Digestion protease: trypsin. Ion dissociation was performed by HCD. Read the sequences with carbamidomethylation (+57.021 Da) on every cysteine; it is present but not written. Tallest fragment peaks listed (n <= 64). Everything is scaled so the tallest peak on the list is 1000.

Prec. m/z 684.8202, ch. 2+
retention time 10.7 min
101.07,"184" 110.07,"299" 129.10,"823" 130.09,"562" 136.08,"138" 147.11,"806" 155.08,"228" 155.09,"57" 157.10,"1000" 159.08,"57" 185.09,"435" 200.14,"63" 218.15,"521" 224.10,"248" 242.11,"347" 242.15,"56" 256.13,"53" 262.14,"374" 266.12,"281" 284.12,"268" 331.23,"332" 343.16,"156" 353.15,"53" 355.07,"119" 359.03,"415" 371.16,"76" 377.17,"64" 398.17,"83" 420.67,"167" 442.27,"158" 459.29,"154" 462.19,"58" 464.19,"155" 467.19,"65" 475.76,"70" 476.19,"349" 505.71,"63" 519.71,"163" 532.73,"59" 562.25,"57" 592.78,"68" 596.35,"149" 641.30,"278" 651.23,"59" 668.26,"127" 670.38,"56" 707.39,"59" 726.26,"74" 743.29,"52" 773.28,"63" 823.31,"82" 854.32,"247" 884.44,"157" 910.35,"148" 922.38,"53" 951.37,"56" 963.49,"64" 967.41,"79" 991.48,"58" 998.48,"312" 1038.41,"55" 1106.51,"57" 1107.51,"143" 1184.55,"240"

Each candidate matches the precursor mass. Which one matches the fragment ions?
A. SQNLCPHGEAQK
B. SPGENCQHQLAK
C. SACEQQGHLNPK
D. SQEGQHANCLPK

Answer: B
b and y ions with a match: 2 for A, 17 for B, 3 for C and 2 for D.

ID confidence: 0.99
Identified fragments: 101.07: immonium Q, 110.07: immonium H, 129.10: y1-H2O, 130.09: y1-NH3, 147.11: y1, 155.08: internal-PG, 157.10: a2, 185.09: b2, 200.14: y2-H2O, 218.15: y2, 224.10: b3-H2O, 242.11: b3, 242.15: internal-QL, 266.12: internal-QH, 284.12: internal-PGE, 331.23: y3, 343.16: a4, 353.15: b4-H2O, 371.16: b4, 398.17: internal-PGEN, 442.27: y4-NH3, 459.29: y4, 467.19: b5-H2O, 519.71: b9++, 592.78: y10++, 596.35: y5, 641.30: y11++, 707.39: y6-NH3, 773.28: b7, 884.44: y7, 910.35: b8, 998.48: y8, 1038.41: b9, 1184.55: y10